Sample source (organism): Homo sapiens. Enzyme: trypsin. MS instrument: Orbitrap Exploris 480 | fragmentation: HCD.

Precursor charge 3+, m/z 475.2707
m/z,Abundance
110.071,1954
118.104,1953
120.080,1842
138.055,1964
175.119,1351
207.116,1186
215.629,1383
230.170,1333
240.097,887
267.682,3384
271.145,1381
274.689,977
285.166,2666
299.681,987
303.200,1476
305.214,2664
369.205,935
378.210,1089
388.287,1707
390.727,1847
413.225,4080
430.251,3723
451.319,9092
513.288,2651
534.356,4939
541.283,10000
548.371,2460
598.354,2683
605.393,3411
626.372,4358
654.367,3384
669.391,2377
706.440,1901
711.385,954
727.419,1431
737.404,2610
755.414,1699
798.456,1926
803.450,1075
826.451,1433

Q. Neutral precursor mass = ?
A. 1422.790 Da = 3 × (m/z − 1.00728).

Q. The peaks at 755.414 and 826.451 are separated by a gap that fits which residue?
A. The interval measures 71.037 and matches alanine (A), residue mass 71.037.

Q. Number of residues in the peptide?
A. 9 residues long.

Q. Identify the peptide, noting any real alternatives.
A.
#1 RQQQLTAM[Oxidation]K[TMTpro] (confidence 99%)

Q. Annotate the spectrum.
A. 207.116 [b3 2+], 267.682 [y2-CH4SO 2+], 271.145 [b4 2+], 285.166 [b2], 299.681 [y2 2+], 305.214 [cleaved tag], 369.205 [b6-H2O 2+], 378.210 [b6 2+], 413.225 [b3], 451.319 [y1], 513.288 [a4], 534.356 [y2-CH4SO], 541.283 [b4], 598.354 [y2], 605.393 [y3-CH4SO], 626.372 [a5], 654.367 [b5], 669.391 [y3], 706.440 [y4-CH4SO], 727.419 [a6], 737.404 [b6-H2O], 755.414 [b6], 798.456 [a7], 826.451 [b7]

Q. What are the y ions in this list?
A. y1, y2 and y3.

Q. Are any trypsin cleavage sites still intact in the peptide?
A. 1 altogether: after R1.

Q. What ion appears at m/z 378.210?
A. The ion b6 2+ gives the peak at m/z 378.210; it corresponds to the first 6 residues (RQQQLT), charge 2+.